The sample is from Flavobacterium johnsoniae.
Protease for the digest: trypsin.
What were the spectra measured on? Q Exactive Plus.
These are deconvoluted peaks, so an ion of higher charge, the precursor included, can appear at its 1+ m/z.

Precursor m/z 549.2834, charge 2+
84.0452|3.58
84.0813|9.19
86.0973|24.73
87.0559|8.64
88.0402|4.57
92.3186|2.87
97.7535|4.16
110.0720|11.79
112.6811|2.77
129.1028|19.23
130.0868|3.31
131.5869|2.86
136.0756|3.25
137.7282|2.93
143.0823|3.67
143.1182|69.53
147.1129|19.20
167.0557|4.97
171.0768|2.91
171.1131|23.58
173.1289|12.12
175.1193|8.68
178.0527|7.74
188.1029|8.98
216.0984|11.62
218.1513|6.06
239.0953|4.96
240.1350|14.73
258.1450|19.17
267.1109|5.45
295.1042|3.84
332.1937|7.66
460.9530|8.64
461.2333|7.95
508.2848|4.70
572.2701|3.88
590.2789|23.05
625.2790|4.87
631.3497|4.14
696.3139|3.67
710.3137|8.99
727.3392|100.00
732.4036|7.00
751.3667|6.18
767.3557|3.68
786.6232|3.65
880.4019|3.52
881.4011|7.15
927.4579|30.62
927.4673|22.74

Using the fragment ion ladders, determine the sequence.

The 2+ precursor at m/z 549.2834 corresponds to a neutral mass of 1096.552 Da.

y ladder, read from the C-terminal end, beginning with water plus a proton (19.018):
y1 147.1129: +128.0951 = K
y2 218.1513: +71.0384 = A
y3 332.1937: +114.0424 = N
y4 461.2333: +129.0396 = E
y5 590.2789: +129.0456 = E
y6 727.3392: +137.0603 = H
y8 927.4579: +200.1187 = a gap that fits L/I + S, or T + V (order open)
Last y ion to MH+: 170.10 = a gap that fits A + V, or G + L/I (order open)

Reading the b ions from the N-terminus, with a proton (1.007) as the start:
b2 171.1131: +170.1058 = a gap that fits A + V, or G + L/I (order open)
b3 258.1450: +87.0319 = S
b5 508.2848: +250.1398 = a gap that fits H + L/I (order open)

Between the cleavages of b 258.1450 and y 727.3392, by the precursor mass: 113.08 = L/I

What the steps support is [170.1058 Da]SLHEENAK; they leave the rest open. Mass does not tell L from I, so L stands for either.

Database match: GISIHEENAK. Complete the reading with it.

Gap 170.1058 -> GI (170.106)
The whole peptide comes to 1096.551 Da, against 1096.552 measured.

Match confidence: near certain, 99%
Matched peaks:
m/z 84.0452: E-H2O immonium
m/z 84.0813: K-NH3 immonium
m/z 86.0973: L/I immonium
m/z 87.0559: N immonium
m/z 110.0720: H immonium
m/z 129.1028: y1-H2O
m/z 130.0868: y1-NH3
m/z 143.1182: a2
m/z 147.1129: y1
m/z 171.1131: b2
m/z 218.1513: y2
m/z 240.1350: b3-H2O
m/z 258.1450: b3
m/z 267.1109: internal HE
m/z 332.1937: y3
m/z 461.2333: y4
m/z 508.2848: b5
m/z 572.2701: y5-H2O
m/z 590.2789: y5
m/z 710.3137: y6-NH3
m/z 727.3392: y6
m/z 927.4579: y8